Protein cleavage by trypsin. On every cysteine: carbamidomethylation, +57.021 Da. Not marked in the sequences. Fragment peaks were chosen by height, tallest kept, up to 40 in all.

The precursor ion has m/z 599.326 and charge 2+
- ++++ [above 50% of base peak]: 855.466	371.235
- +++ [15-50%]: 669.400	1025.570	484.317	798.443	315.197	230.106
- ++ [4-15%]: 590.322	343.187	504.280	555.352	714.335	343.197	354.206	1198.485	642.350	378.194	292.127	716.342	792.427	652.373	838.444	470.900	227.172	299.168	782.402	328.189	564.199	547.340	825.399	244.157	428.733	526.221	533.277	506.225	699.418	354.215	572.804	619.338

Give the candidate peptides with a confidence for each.
  TAGIGENAIPVR (very strong)

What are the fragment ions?
y3 = 371.235 | y4 = 484.317 | y5 = 555.352 | y6 = 669.400 | y7 = 798.443 | y8 = 855.466 | y10 = 1025.570 | b4 = 343.197 | b8 = 714.335 | y3-NH3 = 354.215 | y6-NH3 = 652.373 | y8-NH3 = 838.444 | y10-H2O++ = 504.280 | precursor-H2O++ = 590.322 | NAI internal = 299.168